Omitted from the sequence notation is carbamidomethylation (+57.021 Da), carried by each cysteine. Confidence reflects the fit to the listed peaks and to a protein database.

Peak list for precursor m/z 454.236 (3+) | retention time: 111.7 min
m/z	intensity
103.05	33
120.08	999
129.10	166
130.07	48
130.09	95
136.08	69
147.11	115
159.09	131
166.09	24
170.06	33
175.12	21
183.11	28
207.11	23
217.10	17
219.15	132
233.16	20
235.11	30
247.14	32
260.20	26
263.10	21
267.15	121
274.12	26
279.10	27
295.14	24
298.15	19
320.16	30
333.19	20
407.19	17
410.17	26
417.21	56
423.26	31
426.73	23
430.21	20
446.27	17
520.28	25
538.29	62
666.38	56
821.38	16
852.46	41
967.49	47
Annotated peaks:
- 120.08: imm. F
- 129.10: y1-H2O
- 219.15: a2
- 159.09: imm. W
- 267.15: FF-CO internal
- 147.11: y1
- 130.09: y1-NH3
- 136.08: imm. Y
- 538.29: y4
- 666.38: y5
- 967.49: y7
- 852.46: y6
- 247.14: b2
- 423.26: y3
- 235.11: FD-CO internal
- 279.10: DY internal
- 260.20: y2
- 410.17: FFD internal
- 520.28: y4-H2O
- 295.14: FF internal
- 426.73: y6^2
- 263.10: FD internal
- 430.21: DWK internal
- 407.19: KDY internal
What it could be:
1) VFFDWKDYLK (prob. 99%)
Modifications: none; Share of listed intensity explained: 84%; Cleavages seen: 8 of 9; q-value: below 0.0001; Observed mass: 1359.686 Da

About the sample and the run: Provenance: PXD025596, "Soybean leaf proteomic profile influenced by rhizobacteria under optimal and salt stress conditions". The specimen is from Glycine max. Protein cleavage by trypsin. Measurements were performed with Q Exactive HF as the instrument.